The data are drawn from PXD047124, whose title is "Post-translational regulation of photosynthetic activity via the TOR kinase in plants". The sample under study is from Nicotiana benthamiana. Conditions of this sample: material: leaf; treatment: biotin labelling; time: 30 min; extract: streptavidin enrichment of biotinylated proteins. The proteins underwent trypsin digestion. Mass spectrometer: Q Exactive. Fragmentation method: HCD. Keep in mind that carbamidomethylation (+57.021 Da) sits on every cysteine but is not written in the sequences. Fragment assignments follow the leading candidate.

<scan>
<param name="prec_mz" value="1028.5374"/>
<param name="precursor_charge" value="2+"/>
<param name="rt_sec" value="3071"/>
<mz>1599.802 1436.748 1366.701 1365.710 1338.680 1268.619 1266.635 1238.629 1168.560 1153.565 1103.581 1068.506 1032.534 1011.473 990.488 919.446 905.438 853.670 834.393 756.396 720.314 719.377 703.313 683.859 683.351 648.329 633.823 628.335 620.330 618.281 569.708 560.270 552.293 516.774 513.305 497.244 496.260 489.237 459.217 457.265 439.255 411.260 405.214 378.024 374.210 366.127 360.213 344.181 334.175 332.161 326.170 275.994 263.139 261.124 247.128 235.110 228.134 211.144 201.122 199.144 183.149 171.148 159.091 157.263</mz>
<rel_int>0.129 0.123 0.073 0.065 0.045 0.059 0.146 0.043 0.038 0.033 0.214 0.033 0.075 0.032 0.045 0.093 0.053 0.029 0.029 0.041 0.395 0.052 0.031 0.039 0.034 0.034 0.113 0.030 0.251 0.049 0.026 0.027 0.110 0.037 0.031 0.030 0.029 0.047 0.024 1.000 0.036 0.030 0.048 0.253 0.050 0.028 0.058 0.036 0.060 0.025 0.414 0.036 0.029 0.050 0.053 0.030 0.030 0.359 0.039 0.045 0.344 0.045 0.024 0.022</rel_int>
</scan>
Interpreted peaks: 247.13 [y2 +DL]; 360.21 [y3 +L]; 457.27 [y4 +P]; 620.33 [y5 +Y]; 199.14 [b2 +VV]; 513.31 [b5 +GEK]; 628.34 [b6 +D]; 756.40 [b7 +Q]; 919.45 [b8 +Y]; 1032.53 [b9 +I]; 516.77 [b9++]; 1103.58 [b10 +A]; 552.29 [b10++]; 1266.64 [b11 +Y]; 633.82 [b11++]; 1365.71 [b12 +V]; 683.35 [b12++]; 1436.75 [b13 +A]; 1599.80 [b14 +Y]; 439.26 [y4-H2O]; 171.15 [a2]; 183.15 [internal PL-CO]; 211.14 [internal PL]; 261.12 [internal YP]; 263.14 [internal YV]; 326.17 [internal PLD]; 332.16 [internal AYP]; 334.18 [internal AYV]; 374.21 [internal YPL]; 405.21 [internal QYI]; 489.24 [internal YPLD]; 683.86 [b12++ iso1]
Best match: VVGEKDQYIAYVAYPLDL
Conf.: 99%
Calculated monoisotopic mass: 2055.0565 Da | Mass error: +1.8 ppm | Cleavages seen: 13 of 17 | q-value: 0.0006 | Observed mass: 2055.060 Da | Residues the ladder does not order: G3-K5, D17-L18